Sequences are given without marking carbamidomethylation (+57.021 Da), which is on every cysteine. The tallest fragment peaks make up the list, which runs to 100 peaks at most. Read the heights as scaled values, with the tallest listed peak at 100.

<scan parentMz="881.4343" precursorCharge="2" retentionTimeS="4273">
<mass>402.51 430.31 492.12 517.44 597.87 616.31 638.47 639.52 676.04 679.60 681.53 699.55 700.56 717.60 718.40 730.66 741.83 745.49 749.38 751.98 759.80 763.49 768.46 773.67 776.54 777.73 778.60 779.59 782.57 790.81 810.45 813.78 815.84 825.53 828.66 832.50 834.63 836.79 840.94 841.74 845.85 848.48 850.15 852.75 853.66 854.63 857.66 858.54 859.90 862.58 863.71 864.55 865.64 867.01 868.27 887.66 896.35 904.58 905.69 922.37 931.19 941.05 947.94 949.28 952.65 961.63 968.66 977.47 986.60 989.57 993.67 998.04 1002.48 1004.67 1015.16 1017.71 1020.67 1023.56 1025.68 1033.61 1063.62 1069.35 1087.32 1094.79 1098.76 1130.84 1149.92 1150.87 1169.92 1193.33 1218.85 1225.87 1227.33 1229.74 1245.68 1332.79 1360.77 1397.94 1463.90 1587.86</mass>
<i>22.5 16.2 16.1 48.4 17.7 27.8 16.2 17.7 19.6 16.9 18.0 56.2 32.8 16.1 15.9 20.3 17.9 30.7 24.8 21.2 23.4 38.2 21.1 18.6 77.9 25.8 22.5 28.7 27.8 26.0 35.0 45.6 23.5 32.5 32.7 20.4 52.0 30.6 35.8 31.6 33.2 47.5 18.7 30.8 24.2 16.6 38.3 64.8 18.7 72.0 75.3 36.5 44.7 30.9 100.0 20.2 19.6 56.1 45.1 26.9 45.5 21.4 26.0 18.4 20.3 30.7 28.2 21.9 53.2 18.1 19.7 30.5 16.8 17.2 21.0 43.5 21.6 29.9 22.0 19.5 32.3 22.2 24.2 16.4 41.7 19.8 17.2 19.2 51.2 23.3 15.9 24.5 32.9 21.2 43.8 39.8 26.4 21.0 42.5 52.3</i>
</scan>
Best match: AAWTSDIIQCVDNIR
Probability correct: 99%
Monoisotopic mass: 1760.8516 Da
Precursor mass error: +1.4 ppm
Share of listed intensity explained: 24%
Backbone bonds with an ion: 11 of 14
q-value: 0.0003
Source protein: Ras-specific guanine nucleotide-releasing factor 1 (Rasgrf1, P27671)
Position in protein: 577-591
Taxon: Mus musculus
Order not fixed by the main ion series: S5-D6, N13-I14
Explained peaks: 776.54 (y6) | 858.54 (b8) | 904.58 (y7) | 986.60 (b9) | 1587.86 (b14) | 517.44 (y4) | 1245.68 (y10 or b11) | 1017.71 (y8) | 1332.79 (y11) | 810.45 (y13^2+) | 745.49 (b7) | 968.66 (b9-18) | 616.31 (y5) | 1360.77 (b12) | 777.73 (y6 isotope) | 402.51 (y3) | 1130.84 (y9) | 430.31 (b4) | 717.60 (y12^2+)

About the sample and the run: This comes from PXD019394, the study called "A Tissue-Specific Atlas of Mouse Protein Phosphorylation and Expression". Taxonomy: Mus musculus. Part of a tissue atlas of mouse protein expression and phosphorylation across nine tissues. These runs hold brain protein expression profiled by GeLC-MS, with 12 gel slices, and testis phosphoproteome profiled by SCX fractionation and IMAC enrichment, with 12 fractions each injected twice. Experimental condition: run type: fraction series; material: brain; extract: whole proteome, in-gel tryptic digest; fraction: 4. Digestion was done with trypsin. MS2 spectra: CID, acquired on LTQ Orbitrap. MS2 resolution: low (0.5 m/z tolerance).